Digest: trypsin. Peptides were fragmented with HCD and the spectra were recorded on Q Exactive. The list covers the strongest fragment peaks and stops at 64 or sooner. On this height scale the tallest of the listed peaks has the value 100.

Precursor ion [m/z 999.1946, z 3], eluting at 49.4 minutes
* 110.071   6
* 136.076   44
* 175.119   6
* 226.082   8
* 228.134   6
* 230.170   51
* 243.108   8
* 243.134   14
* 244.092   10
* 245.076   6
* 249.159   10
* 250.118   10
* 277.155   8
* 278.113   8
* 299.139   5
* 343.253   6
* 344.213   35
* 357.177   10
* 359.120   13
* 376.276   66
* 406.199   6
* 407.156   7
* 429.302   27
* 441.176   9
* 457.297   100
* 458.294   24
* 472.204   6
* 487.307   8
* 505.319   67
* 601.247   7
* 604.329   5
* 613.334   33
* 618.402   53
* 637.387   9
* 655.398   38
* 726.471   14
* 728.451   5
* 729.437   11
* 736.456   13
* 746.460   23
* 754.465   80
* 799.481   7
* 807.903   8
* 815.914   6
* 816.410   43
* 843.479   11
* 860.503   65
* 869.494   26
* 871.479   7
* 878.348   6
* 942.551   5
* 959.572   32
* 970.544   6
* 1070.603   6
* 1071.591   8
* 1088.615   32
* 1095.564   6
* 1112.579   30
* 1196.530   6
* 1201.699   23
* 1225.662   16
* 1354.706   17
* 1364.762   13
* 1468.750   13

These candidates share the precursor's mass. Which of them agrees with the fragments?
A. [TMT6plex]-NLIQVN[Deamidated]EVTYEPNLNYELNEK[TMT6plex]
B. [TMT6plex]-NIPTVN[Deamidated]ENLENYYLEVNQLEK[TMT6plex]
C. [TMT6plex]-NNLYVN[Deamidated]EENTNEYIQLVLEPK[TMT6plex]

B fits best.

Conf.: 0.95
Annotated peaks: 457.30 b2, 754.47 b5, 505.32 y2, 376.28 y1, 860.50 y5, 618.40 y3, 230.17 cleaved tag, 136.08 imm Y, 655.40 b4, 344.21 b1, 959.57 y6, 1088.62 y7, 1112.58 b8, 429.30 a2, 869.49 b6, 1201.70 y8, 746.46 y4, 1354.71 b10, 1225.66 b9, 243.13 LE internal, 726.47 a5, 1364.76 y9, 359.12 N[Deamidated]EN internal, 1468.75 b11, 736.46 b5-H2O, 843.48 y5-NH3, 729.44 y4-NH3, 244.09 EN internal, 249.16 YL-CO internal, 250.12 NY-CO internal, 357.18 ENL internal, 441.18 NYY internal, 637.39 b4-H2O, 226.08 EN-H2O internal, 278.11 NY internal, 487.31 y2-H2O, 1071.59 y7-NH3, 243.11 NQ internal, 277.16 YL internal, 407.16 ENY internal, 472.20 N[Deamidated]ENL internal, 228.13 NL internal, 245.08 N[Deamidated]E internal, 406.20 YLE internal, 1070.60 y7-H2O, 728.45 y4-H2O, 942.55 y6-NH3